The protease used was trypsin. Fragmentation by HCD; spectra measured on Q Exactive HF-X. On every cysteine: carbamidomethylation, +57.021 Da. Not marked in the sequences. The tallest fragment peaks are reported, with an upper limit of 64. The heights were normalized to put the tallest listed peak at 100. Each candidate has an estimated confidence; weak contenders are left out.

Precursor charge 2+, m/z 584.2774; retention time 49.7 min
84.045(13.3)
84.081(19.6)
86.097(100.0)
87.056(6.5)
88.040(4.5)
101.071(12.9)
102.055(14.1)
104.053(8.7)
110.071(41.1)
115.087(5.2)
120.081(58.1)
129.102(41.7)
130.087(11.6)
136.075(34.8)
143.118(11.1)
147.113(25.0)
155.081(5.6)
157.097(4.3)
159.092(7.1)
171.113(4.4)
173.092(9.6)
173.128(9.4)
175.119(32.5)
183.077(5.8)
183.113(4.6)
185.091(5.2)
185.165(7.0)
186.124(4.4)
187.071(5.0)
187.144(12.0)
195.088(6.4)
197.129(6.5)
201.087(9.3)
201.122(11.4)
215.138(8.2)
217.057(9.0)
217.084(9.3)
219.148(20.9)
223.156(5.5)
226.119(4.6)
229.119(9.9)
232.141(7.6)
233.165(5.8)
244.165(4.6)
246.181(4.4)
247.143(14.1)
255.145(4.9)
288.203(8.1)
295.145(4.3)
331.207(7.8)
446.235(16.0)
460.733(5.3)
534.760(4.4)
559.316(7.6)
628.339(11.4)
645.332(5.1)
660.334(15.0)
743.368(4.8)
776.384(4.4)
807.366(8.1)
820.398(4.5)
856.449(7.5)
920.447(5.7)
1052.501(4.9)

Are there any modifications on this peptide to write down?
Reportable modification: yes; oxidation on M5.

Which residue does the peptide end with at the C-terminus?
Arginine, R.

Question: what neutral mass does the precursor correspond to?
In daltons, 1166.540, from (m/z − 1.00728) × 2.

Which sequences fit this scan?
EAFNM(ox)IDVGR
Confidence: 0.99
Next best: nothing close

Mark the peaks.
m/z 175.119: y1 +R
m/z 232.141: y2 +G
m/z 331.207: y3 +V
m/z 446.235: y4 +D
m/z 559.316: y5 +I
m/z 820.398: y7 +NM(ox)
m/z 201.087: b2 +EA
m/z 183.077: b2-H2O
m/z 102.055: a1
m/z 173.092: a2
m/z 84.045: imm. E-H2O
m/z 86.097: imm. L/I
m/z 87.056: imm. N
m/z 88.040: imm. D
m/z 104.053: imm. M
m/z 120.081: imm. F